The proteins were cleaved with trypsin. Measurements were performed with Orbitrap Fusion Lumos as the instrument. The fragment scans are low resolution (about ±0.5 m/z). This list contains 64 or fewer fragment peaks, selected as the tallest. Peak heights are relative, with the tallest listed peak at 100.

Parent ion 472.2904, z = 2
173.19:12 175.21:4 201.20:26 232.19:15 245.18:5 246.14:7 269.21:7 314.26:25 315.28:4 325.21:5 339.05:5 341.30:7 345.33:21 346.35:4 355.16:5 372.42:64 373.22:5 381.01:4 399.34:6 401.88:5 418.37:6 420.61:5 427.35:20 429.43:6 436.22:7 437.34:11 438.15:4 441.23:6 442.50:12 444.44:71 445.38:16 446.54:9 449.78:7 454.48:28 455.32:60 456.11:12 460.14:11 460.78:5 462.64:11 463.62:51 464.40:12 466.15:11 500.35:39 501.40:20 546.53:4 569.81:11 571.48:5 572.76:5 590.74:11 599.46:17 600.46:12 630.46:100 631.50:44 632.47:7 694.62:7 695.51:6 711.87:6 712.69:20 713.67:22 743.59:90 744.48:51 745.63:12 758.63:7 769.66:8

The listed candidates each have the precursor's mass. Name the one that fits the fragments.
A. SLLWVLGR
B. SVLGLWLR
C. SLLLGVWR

A; SLLWVLGR.

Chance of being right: 0.99
Peak assignments: y1 +R at 175.21; y2 +G at 232.19; y3 +L at 345.33; y4 +V at 444.44; y5 +W at 630.46; y6 +L at 743.59; y6 2+ at 372.42; b2 +SL at 201.20; b3 +L at 314.26; b4 +W at 500.35; b5 +V at 599.46; b7 +LG at 769.66; y4-NH3 at 427.35; a2 at 173.19; a5 at 571.48; prec-H2O 2+ at 463.62; y4 iso1 at 445.38; y5 iso1 at 631.50; y6 iso1 at 744.48